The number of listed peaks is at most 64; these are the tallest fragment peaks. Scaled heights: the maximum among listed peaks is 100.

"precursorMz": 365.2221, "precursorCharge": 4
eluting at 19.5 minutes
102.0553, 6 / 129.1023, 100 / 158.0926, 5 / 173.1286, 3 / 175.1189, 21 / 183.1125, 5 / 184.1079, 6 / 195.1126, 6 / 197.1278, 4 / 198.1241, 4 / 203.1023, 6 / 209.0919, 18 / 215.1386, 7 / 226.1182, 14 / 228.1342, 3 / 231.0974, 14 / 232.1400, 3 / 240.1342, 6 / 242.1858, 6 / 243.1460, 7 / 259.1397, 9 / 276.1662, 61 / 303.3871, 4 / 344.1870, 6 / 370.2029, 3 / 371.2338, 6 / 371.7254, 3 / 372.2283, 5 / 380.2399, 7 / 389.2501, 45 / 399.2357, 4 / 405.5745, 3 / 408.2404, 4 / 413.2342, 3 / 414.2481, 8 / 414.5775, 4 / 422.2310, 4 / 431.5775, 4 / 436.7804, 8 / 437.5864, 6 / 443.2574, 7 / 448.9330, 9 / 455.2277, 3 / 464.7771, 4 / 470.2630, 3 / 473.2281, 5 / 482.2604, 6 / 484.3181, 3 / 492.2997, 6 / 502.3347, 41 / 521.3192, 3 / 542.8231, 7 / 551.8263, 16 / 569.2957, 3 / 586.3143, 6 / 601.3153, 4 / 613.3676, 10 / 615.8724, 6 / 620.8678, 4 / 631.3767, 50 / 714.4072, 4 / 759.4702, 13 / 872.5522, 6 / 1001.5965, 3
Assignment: LEKTEIINKLTR
Match confidence: 0.99
Mods: none
Backbone bonds with an ion: 8 of 11
Protein's organism: Homo sapiens
Order taken from the database: E2-K3, T4-E5, N8-K9
Ions assigned: {"immonium E": 102.06, "y1-17": 158.09, "y1": 175.12, "a2": 215.14, "y2-17": 259.14, "y2": 276.17, "b3": 371.23, "y3-17": 372.23, "y3": 389.25, "b7^2": 414.25, "y11^3": 448.93, "int. EIIN": 470.26, "b5": 601.32, "b6": 714.41}

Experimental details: Species sampled: Homo sapiens. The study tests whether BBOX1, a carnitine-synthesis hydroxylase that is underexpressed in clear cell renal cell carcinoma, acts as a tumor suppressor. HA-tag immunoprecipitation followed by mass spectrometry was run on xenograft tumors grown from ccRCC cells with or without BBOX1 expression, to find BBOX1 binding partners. Experimental condition: material: cell-derived xenograft tumor; extract: HA-agarose immunoprecipitate, tryptic digest. Digested with trypsin. Acquired on Q Exactive HF with HCD.